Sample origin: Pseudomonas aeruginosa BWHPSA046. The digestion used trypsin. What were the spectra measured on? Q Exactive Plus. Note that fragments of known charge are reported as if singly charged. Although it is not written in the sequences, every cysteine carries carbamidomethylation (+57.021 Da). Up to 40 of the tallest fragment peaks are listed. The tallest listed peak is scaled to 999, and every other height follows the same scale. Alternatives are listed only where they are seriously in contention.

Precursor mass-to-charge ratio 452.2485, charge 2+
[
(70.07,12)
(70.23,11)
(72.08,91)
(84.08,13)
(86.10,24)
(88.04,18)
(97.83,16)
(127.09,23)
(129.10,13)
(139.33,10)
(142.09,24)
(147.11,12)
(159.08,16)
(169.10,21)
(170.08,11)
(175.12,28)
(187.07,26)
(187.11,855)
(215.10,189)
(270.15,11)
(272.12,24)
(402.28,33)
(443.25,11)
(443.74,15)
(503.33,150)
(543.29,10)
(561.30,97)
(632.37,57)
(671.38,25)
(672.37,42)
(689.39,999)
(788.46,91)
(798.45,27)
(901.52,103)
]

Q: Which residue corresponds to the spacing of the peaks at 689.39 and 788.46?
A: The peaks are 99.07 apart, matching valine (V) with residue mass 99.07.

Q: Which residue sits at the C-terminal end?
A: Lysine (K).

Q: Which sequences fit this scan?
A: DVGETVRK (prob. 0.99)

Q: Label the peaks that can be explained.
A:
* 147.11 = y1
* 402.28 = y3
* 503.33 = y4
* 632.37 = y5
* 689.39 = y6
* 788.46 = y7
* 215.10 = b2
* 272.12 = b3
* 129.10 = y1-H2O
* 671.38 = y6-H2O
* 672.37 = y6-NH3
* 88.04 = a1
* 187.11 = a2
* 443.25 = p-H2O^2
* 443.74 = p-NH3^2
* 159.08 = int. GE-CO
* 187.07 = int. GE
* 72.08 = immonium V
* 84.08 = immonium K-NH3

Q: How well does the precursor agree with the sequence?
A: A theoretical m/z of 452.2483 puts the error at +0.3 ppm.